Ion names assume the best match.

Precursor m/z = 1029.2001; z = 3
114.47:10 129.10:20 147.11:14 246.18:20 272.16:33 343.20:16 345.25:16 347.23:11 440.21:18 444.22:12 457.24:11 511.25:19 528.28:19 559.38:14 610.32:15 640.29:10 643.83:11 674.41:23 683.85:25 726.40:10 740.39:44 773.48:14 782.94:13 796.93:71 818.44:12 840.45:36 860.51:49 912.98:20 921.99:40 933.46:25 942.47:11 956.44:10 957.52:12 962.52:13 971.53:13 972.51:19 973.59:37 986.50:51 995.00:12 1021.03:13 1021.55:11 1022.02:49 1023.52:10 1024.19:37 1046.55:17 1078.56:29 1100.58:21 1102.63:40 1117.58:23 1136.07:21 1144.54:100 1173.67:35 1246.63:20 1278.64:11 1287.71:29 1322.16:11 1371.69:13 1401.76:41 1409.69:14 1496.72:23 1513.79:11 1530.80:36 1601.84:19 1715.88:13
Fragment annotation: 444.22 y(4), 1144.54 y(11), 1278.64 y(24)^2+, 1100.58 b(10), 643.83 b(12)^2+ +AD, 921.99 b(17)^2+, 971.53 b(18)^2+ +V, 912.98 b(17)-H2O^2+, 962.52 b(18)-H2O^2+, 1023.52 p-NH3^3+
Sequences that fit:
#1 VTSLEKNQTVADIIKDSVPSGMSIQPGDR: possible
Precursor neutral mass: 3084.578 Da
Probably co-isolated: SALANAENNAELSVDTLVVK [z=2] - 147.11 y(1), 246.18 y(2), 272.16 b(3), 343.20 b(4), 345.25 y(3), 457.24 b(5), 528.28 b(6), 559.38 y(5), 674.41 y(6), 773.48 y(7), 860.51 y(8), 956.44 b(10), 973.59 y(9), 1102.63 y(10), 1173.67 y(11), 1287.71 y(12), 1401.76 y(13), 1530.80 y(14), 1601.84 y(15), 1715.88 y(16)

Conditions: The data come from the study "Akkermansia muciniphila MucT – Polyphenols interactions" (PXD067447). The biological source of the sample is Akkermansia muciniphila ATCC BAA-835. Sample conditions: strain: MucT (ATCC BAA-835); material: cells; medium: basal medium; treatment: vehicle control; time: 12 h. Enzymatic digestion was performed using trypsin. Fragmentation: HCD; instrument: Orbitrap Exploris 480.